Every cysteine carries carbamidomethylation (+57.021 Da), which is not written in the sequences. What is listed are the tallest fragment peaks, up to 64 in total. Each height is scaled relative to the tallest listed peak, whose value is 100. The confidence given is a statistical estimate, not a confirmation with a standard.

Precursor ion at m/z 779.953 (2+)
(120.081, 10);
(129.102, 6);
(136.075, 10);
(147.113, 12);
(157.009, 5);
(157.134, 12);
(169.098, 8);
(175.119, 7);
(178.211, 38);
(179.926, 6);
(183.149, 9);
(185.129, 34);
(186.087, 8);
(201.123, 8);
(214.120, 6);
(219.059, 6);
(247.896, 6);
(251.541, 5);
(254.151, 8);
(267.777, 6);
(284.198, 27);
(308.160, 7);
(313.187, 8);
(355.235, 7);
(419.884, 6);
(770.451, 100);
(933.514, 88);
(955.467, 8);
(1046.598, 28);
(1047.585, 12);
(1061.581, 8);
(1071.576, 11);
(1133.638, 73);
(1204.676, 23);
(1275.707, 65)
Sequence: AIVAASLYPNIATVR
Confidence in the match: high
Modified residues: none
Chemical formula: C71H119N19O20
Calculated mass: 1557.8879 Da
Intensity explained: 71%
Cleavages seen: 8 of 14
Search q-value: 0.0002
Observed mass: 1557.891 Da
Fragment annotation: immonium Y (136.075) | a2+ (157.134) | y1+ (175.119) | b2+ (185.129) | int. SL (201.123) | b3+ (284.198) | b4+ (355.235) | y7+ (770.451) | y8+ (933.514) | y9+ (1046.598) | y10+ (1133.638) | y11+ (1204.676) | y12+ (1275.707)

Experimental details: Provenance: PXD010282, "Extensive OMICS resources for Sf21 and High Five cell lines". Organisms in this study: Spodoptera frugiperda and Trichoplusia ni. Sample details: strain: High Five; material: cells; extract: tryptic peptides, high pH reversed-phase prefractionated; method: MaxQuant Andromeda peak list, HCD FTMS. Proteins were cut into peptides with trypsin. These are deconvoluted peaks, so an ion of higher charge, the precursor included, can appear at its 1+ m/z.